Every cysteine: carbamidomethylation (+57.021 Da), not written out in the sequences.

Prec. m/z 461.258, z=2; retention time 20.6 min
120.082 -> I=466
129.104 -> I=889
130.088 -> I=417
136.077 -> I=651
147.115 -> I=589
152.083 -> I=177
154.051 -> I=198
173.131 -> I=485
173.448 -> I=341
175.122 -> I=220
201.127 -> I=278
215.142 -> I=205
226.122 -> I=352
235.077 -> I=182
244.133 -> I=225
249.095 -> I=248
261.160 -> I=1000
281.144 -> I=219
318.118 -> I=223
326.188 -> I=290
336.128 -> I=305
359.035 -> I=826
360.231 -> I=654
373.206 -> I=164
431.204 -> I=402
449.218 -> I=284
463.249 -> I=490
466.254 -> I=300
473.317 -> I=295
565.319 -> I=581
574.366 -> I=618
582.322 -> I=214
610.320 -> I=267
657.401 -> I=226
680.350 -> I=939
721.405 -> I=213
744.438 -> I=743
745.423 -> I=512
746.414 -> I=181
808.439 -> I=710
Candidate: ISM(ox)TLVNK (prob. 99%)
Elemental formula: C39H72N10O13S
Calculated mass: 920.5001 Da
Matched intensity: 52%
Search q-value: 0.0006
Source protein: Probable cytosol aminopeptidase (pepA, Q8RHT8)
Organism: Fusobacterium nucleatum
Precursor neutral mass: 920.501 Da
Fragment matches: y1 (147.115) | y2 (261.160) | y3 (360.231) | y4 (473.317) | y5 (574.366) | y6 (721.405) | y7 (808.439) | b2 (201.127) | b4 (449.218) | y1-H2O (129.104) | y1-NH3 (130.088) | y2-NH3 (244.133) | y6-CH4SO (657.401) | y7-CH4SO (744.438) | b4-H2O (431.204) | a2 (173.131) | int(SM(ox)T-H2O) (318.118) | int(SM(ox)T) (336.128)

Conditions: The sample was prepared from Fusobacterium nucleatum subsp. nucleatum ATCC 23726. The sample: strain: ATCC 23726. Enzyme used for proteolysis: trypsin. Instrument = Orbitrap Fusion; fragmentation = HCD.